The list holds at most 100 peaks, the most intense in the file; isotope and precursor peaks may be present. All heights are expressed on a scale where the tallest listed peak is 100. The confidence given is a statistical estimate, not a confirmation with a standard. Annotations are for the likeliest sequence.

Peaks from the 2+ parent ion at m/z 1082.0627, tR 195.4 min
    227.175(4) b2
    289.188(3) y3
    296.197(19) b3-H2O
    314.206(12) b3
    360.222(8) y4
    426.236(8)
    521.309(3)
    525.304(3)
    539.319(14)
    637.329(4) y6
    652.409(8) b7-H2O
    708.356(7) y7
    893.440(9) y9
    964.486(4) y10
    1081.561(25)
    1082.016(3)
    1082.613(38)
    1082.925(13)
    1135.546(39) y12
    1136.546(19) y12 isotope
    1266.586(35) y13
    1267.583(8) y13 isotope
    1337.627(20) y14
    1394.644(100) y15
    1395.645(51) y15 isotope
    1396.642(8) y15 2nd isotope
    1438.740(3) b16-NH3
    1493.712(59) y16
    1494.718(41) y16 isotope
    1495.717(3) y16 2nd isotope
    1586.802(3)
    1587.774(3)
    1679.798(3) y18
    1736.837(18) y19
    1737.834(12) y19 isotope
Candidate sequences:
1. IISIGSVVGAMGNAGQANYAAAK - 99%
PTMs: none | Chemical formula: C93H155N27O30S | Monoisotopic mass: 2162.1154 Da | Share of listed intensity explained: 81% | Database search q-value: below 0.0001 | Protein match: 3-oxoacyl-[acyl-carrier-protein] reductase (fabG, Q88LL6) | Species: Pseudomonas putida | Precursor neutral mass: 2162.111 Da

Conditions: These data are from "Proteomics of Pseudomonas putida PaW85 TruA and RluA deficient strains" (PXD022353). The sample originates from Pseudomonas putida KT2440. Sample details: strain: PaW85 (KT2440 isogenic); material: whole cells; genotype: rluA deletion; medium: M9 glucose + casamino acids; time: mid-log phase. Digestion of the proteins employed trypsin. Measurements were performed with LTQ Orbitrap XL as the instrument.